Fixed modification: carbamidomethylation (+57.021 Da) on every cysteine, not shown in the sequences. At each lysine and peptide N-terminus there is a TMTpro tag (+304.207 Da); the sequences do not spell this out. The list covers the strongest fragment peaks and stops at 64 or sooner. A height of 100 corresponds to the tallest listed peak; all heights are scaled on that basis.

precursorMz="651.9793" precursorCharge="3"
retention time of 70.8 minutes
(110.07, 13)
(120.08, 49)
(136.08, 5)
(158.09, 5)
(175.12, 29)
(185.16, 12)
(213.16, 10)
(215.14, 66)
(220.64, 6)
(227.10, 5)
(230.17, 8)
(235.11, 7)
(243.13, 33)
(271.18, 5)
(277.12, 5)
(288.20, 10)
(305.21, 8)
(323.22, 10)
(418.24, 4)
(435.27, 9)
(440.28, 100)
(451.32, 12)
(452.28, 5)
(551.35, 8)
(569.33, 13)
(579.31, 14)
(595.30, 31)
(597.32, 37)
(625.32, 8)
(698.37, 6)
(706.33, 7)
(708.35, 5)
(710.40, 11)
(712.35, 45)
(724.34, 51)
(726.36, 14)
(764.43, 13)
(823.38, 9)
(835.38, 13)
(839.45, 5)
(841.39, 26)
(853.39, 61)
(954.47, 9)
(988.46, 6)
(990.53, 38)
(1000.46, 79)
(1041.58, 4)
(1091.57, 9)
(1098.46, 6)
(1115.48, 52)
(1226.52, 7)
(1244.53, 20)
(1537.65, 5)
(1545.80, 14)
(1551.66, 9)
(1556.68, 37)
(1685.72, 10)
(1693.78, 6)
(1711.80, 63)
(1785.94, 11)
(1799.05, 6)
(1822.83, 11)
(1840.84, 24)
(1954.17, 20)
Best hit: IEYEDFEECFLR
Conf.: 0.99
Other contenders: none found
Modified residues: only the fixed ones; Elemental formula: C82[13C]7H129N17[15N]2O28S; Precursor mass error: +0.5 ppm; Share of listed intensity explained: 39%; Bond coverage: 9 of 11; Residues the ladder does not order: I1-Y3
Identified fragments: 120.08 (immonium F), 136.08 (immonium Y), 158.09 (y1-NH3), 175.12 (y1), 271.18 (y2-NH3), 288.20 (y2), 305.21 (cleaved tag), 418.24 (y3-NH3), 435.27 (y3), 595.30 (y4), 706.33 (y5-H2O), 710.40 (b3), 724.34 (y5), 835.38 (y6-H2O), 839.45 (b4), 853.39 (y6), 954.47 (b5), 1000.46 (y7), 1098.46 (y8-NH3), 1115.48 (y8), 1226.52 (y9-H2O), 1244.53 (y9)

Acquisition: Sample: Rattus norvegicus. Sample conditions: material: hippocampus; time: young adult (8 weeks old at start); tmt mix: ethanol gavage and water gavage rats; fraction: 16. The proteins underwent trypsin digestion. Recorded on Q Exactive HF.